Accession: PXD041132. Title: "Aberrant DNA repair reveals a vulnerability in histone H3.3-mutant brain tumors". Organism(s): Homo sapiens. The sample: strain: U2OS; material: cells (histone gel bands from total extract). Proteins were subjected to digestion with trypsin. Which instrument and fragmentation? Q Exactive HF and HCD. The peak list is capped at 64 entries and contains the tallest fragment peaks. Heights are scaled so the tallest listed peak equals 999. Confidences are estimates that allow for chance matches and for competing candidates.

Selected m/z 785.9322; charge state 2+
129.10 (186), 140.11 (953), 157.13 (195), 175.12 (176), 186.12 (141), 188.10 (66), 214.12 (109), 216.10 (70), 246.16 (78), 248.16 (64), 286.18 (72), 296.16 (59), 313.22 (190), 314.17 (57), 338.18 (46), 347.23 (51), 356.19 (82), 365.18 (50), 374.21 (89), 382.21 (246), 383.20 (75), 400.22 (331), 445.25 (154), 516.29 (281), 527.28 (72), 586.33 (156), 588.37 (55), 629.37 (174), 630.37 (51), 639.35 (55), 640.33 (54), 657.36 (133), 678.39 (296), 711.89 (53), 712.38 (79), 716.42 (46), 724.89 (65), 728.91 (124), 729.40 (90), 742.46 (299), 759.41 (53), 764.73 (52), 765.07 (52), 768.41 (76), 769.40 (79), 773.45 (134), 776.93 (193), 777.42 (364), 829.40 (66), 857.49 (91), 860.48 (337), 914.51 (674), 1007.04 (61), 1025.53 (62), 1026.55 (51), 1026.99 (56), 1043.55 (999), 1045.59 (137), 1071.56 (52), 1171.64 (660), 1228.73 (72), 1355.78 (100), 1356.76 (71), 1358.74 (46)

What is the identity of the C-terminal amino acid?
R, arginine.

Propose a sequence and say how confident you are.
NTK(prop)KEGDLIAAQAR, probability 90%

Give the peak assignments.
y1+ at 175.12, a2+ at 188.10, b2+ at 216.10, y2+ at 246.16, int TK(prop) at 286.18, int K(prop)K at 313.22, y3+ at 374.21, b3-H2O+ at 382.21, b3+ at 400.22, y4+ at 445.25, y5+ at 516.29, y11++ at 586.33, y6+ at 629.37, b5-H2O+ at 639.35, b5-NH3+ at 640.33, b5+ at 657.36, y12++ at 678.39, y13++ at 728.91, y7+ at 742.46, parent-H2O++ at 776.93, parent-NH3++ at 777.42, b7+ at 829.40, y8+ at 857.49, y9+ at 914.51, y10-H2O+ at 1025.53, y10+ at 1043.55, y11+ at 1171.64, y12+ at 1355.78

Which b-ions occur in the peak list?
b2, b3, b5 and b7.

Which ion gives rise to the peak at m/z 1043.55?
The annotation at m/z 1043.55 is y10+, which stands for the last 10 residues (EGDLIAAQAR), charge 1+.